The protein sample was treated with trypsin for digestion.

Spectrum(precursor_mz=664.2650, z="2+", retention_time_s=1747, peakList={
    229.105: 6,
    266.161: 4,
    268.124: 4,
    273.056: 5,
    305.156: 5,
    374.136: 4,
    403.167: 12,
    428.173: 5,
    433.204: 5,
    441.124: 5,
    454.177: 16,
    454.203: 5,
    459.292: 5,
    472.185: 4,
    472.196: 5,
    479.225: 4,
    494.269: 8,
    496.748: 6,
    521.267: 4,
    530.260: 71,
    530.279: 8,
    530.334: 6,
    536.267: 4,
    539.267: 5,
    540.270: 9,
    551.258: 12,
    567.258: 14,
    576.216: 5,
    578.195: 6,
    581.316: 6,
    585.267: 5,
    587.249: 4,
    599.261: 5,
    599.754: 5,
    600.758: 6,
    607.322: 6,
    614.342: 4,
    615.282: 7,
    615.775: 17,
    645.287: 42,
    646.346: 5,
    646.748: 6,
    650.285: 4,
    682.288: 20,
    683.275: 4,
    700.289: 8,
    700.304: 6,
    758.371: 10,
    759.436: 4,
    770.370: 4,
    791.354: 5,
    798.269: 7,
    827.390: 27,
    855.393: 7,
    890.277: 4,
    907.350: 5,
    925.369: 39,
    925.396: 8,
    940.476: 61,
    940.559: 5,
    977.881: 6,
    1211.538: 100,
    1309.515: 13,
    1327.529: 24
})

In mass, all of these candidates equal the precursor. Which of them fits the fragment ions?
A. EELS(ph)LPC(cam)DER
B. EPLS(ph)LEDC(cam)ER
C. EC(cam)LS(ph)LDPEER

Final answer: C, EC(cam)LS(ph)LDPEER. Matching the b and y ions to the spectrum gives 1 for A, 1 for B and 6 for C.

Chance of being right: 0.99
Explained peaks:
403.167,b3
433.204,y3
441.124,C(cam)LS(ph) internal
472.185,b4-H3PO4
530.260,y4
585.267,b5-H3PO4
615.282,precursor-H3PO4 2+
645.287,y5
700.304,b6-H3PO4
758.371,y6
827.390,y7-H3PO4
925.369,y7
940.476,y8-H3PO4
1327.529,precursor